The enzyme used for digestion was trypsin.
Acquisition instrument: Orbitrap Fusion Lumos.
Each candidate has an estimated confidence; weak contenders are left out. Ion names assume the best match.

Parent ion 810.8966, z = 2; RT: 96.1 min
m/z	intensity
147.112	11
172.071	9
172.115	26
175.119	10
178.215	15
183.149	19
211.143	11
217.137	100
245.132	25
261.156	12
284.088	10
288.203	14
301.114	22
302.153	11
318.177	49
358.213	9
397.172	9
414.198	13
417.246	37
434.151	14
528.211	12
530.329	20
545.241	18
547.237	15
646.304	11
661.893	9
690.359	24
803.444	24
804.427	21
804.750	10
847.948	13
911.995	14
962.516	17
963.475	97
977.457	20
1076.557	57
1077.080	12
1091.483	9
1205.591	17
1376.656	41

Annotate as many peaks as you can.
147.112: y1
261.156: y2
318.177: y3
417.246: y4
530.329: y5
690.359: y6
803.444: y7
963.475: y8
1076.557: y9
1205.591: y10
1376.656: y12
245.132: b2
302.153: b3
545.241: b5
528.211: b5-NH3
217.137: a2
172.071: int. GN
301.114: int. GNE
414.198: int. LGNE
434.151: int. C[Carbamidomethyl]LC[Carbamidomethyl]
547.237: int. IC[Carbamidomethyl]LC[Carbamidomethyl]

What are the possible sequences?
MLGNEIC[Carbamidomethyl]LC[Carbamidomethyl]IVGNK - 99%

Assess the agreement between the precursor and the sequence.
We calculate m/z 810.8990, so the error is -2.9 ppm.

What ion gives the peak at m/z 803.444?
The peak at m/z 803.444 is y7: the last 7 residues (LCIVGNK), charge 1+.